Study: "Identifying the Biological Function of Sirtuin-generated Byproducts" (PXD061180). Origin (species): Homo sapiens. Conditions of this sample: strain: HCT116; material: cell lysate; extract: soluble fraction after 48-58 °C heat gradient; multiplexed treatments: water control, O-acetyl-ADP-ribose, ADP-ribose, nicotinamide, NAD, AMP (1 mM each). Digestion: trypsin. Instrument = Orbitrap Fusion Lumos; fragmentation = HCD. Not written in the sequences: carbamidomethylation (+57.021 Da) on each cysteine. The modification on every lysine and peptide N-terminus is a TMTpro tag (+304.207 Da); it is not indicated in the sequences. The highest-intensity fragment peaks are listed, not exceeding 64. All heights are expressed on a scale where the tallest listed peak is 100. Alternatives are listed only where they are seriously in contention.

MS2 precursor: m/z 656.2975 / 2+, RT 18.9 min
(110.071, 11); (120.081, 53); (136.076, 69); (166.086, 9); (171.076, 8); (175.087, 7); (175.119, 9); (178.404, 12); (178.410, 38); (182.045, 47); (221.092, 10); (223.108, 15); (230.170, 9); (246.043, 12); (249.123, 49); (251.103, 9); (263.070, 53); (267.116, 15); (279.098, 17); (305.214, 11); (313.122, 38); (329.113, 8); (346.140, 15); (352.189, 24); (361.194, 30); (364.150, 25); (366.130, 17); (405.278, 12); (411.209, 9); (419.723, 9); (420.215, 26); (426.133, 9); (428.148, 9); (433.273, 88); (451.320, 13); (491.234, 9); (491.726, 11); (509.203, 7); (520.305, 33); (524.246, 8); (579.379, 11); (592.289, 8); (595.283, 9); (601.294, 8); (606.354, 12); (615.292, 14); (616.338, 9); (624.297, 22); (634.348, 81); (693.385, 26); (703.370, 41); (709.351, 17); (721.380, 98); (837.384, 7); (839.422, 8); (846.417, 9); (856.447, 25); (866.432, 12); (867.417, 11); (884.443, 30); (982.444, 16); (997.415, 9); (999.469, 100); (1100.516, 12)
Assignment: QSNSYDM(+15.99)F (prob. 99%)
PTMs: oxidation on M7; Molecular formula: C50[13C]7H83N11[15N]2O20S; Calculated mass: 1310.5774 Da; Matched intensity: 68%; Bonds covered: 7 of 7; Protein match: Aspartate--tRNA ligase, cytoplasmic (DARS1, P14868); Residues the ladder does not order: none
Ions assigned: 120.081 (imm(F)) | 136.076 (imm(Y)) | 166.086 (y1) | 223.108 (internal SY-CO) | 249.123 (y2-CH4SO) | 251.103 (internal SY) | 263.070 (internal DM(+15.99)) | 279.098 (internal YD) | 305.214 (intact tag) | 313.122 (y2) | 364.150 (y3-CH4SO) | 366.130 (internal SYD) | 405.278 (a1) | 426.133 (internal YDM(+15.99)) | 428.148 (y3) | 433.273 (b1) | 520.305 (b2) | 606.354 (a3) | 616.338 (b3-H2O) | 624.297 (precursor-CH4SO++) | 634.348 (b3) | 693.385 (a4) | 703.370 (b4-H2O) | 721.380 (b4) | 856.447 (a5) | 866.432 (b5-H2O) | 867.417 (b5-NH3) | 884.443 (b5) | 982.444 (b6-NH3) | 999.469 (b6)